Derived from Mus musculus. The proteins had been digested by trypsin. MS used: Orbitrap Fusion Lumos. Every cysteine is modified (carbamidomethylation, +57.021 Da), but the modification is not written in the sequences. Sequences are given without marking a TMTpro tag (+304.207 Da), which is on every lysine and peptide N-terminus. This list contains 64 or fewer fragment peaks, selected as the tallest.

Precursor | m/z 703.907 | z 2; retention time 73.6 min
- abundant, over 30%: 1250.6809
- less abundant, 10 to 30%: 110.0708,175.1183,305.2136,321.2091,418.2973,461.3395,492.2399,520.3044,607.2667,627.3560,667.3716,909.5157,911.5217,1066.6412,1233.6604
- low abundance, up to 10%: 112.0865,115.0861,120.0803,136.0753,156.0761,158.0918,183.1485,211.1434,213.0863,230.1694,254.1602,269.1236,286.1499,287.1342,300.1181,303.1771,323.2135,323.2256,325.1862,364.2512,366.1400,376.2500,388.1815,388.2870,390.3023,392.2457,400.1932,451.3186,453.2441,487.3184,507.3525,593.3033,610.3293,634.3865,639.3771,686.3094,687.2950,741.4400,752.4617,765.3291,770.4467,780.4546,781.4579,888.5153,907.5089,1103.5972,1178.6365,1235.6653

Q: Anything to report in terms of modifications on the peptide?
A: No reportable modification.

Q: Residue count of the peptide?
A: Residue count: 9.

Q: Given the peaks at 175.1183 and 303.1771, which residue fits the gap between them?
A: The gap equals 128.0588 and corresponds to glutamine (Q), which has a residue mass of 128.0586.

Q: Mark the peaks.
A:
175.1183	y1
303.1771	y2
627.3560	y5
392.2457	b1
520.3044	b2
667.3716	b3
780.4546	b4
158.0918	y1-NH3
286.1499	y2-NH3
400.1932	y3-NH3
610.3293	y5-NH3
364.2512	a1
639.3771	a3
752.4617	a4
325.1862	internal PIN
453.2441	internal PINQ
112.0865	imm. R-NH3
120.0803	imm. F
305.2136	intact tag

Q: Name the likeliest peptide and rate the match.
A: SQFLPINQR (very high)

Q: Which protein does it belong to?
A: Uncharacterized protein FLJ45252 homolog (Q6PIU9), residues 105 to 113 (other genes whose proteins hold it: 1).

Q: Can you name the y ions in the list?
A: y1, y2 and y5.